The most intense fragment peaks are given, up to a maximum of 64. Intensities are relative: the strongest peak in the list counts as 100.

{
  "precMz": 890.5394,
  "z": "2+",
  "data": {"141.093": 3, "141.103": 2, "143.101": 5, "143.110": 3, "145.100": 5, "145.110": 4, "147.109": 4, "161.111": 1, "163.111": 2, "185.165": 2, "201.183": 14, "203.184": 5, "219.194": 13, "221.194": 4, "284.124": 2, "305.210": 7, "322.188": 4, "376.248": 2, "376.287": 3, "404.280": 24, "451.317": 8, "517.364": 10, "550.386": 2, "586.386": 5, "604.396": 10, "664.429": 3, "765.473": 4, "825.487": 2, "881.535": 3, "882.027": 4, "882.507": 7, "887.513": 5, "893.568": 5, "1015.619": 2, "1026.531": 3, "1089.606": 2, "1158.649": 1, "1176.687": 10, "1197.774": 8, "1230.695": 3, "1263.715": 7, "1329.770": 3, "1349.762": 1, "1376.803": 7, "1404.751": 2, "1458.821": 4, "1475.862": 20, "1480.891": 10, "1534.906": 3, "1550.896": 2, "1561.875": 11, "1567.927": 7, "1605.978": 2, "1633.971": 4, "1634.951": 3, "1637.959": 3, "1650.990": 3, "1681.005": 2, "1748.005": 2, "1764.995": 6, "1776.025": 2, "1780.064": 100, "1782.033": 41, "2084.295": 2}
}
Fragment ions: 1780.064 parent, 1480.891 y8, 451.317 y1, 1197.774 y5, 1567.927 y9, 305.210 cleaved tag, 765.473 y4, 882.027 parent-NH3^2, 1230.695 b9, 664.429 y3, 881.535 parent-H2O^2, 1329.770 b10, 550.386 y2, 1681.005 y10, 1550.896 y9-NH3, 185.165 a2
Sequence: VLSPADK(+304.21)TNVK(+304.21)
P(correct): 0.90
Other contenders: none close
Backbone bonds with an ion: 8 of 10 | Protein: Hemoglobin subunit alpha (HBA1, P69905) | Position in protein: 2-12 | Protein's organism: Homo sapiens | Neutral mass: 1779.064 Da

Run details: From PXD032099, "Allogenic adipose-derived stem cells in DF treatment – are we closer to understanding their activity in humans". The analysed material came from Homo sapiens. The sample: material: wound scraping; clinical group: neuropathic diabetic foot ulcer. The sample was digested using trypsin. MS instrument: Q Exactive. The software merged each recognised isotope cluster into one peak at charge 1.